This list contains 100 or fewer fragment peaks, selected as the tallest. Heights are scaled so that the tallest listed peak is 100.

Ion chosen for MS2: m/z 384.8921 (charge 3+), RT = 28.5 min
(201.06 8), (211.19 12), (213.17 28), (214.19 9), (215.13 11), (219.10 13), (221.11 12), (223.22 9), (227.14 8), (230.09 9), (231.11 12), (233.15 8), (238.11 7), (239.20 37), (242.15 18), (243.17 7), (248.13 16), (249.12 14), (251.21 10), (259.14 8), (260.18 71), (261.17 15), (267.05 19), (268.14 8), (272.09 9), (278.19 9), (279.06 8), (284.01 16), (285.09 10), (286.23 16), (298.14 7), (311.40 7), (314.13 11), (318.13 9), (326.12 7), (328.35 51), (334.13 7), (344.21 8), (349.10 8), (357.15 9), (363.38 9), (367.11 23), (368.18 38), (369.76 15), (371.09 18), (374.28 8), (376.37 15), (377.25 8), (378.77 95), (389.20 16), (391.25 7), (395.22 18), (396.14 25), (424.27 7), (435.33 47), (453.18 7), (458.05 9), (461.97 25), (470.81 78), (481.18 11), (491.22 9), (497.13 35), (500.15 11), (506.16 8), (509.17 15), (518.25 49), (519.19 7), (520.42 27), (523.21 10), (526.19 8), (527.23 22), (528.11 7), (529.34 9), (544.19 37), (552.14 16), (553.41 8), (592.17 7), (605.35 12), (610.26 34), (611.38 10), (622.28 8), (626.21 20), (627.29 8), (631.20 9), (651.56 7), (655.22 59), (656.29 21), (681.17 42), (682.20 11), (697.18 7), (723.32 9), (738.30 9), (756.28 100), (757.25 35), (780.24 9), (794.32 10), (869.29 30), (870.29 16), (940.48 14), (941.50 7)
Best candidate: IVALTHEELK (confidence 99%)
Elemental formula: C52H89N13O16 | Calculated monoisotopic mass: 1151.6550 Da | Intensity explained: 44% | Bonds covered: 8 of 9 | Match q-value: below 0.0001 | From protein: Methionine aminopeptidase 1 (map, P19994) | Location: 19-28 | Observed mass: 1151.654 Da | Order not fixed by the main ion series: L9-K10
Matched peaks: y2 = 260.18 | y3 = 389.20 | y4 = 518.25 | y5 = 655.22 | y5^2 = 328.35 | y6 = 756.28 | y6^2 = 378.77 | y7 = 869.29 | y7^2 = 435.33 | y8 = 940.48 | y8^2 = 470.81 | y9^2 = 520.42 | b2 = 213.17 | b3 = 284.01 | b6^2 = 318.13 | y2-H2O = 242.15 | y4 M+1 = 519.19 | y5 M+1 = 656.29 | y6 M+1 = 757.25 | y7 M+1 = 870.29 | y8 M+1 = 941.50

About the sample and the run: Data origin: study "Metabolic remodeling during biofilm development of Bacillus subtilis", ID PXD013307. The sample was sourced from Bacillus subtilis subsp. subtilis NCIB 3610 = ATCC 6051 = DSM 10. Recorded for this sample: strain: NCIB 3610; material: pellicle biofilm cells; time: 32 h. enzyme=trypsin. Peptide fragmentation: HCD. Fragments were measured at unit resolution, so match them within 0.5 m/z.